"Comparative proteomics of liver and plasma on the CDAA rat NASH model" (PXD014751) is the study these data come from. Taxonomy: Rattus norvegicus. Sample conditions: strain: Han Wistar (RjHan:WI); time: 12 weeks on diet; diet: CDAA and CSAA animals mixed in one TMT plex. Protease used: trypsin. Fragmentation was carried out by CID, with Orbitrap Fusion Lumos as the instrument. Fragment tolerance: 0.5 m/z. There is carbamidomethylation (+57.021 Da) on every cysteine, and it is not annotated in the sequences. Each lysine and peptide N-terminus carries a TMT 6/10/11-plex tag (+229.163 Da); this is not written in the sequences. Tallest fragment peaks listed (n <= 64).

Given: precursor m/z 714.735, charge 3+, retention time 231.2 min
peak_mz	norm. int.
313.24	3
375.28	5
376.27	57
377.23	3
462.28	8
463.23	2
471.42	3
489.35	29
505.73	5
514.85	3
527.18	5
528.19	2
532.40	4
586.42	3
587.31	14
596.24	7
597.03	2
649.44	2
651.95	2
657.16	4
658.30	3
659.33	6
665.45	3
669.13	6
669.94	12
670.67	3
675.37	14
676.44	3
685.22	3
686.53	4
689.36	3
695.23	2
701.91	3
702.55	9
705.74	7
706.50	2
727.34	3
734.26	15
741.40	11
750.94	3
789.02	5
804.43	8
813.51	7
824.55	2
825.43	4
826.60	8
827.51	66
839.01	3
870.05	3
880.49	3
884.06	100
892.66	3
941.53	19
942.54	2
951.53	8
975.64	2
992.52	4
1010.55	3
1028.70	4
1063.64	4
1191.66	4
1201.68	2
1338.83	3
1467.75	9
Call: LNAGGVTVSYFEWLK 0.99
Calculated mass: 2141.1927 Da | Share of listed intensity explained: 73% | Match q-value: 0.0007 | Protein: Glutamate dehydrogenase 1, mitochondrial (Glud1, P10860) | Residues: 430-444 | Specificity: one end was not made by the enzyme | Residues the ladder does not order: L1-G5, T7-V8
Fragment annotation:
376.27  y1
377.23  y1 13C
462.28  b8-H2O²⁺
489.35  y2
505.73  b9-H2O²⁺
514.85  b9²⁺
587.31  b10-H2O²⁺
669.94  b11²⁺
675.37  y3
676.44  y3 13C
734.26  b12²⁺
741.40  b6
750.94  y10²⁺
804.43  y4
825.43  b7-NH3
827.51  b13²⁺
884.06  b14²⁺
941.53  b8
942.54  b8 13C
951.53  y5
1010.55  b9-H2O
1028.70  b9
1191.66  b10
1201.68  y7
1338.83  b11
1467.75  b12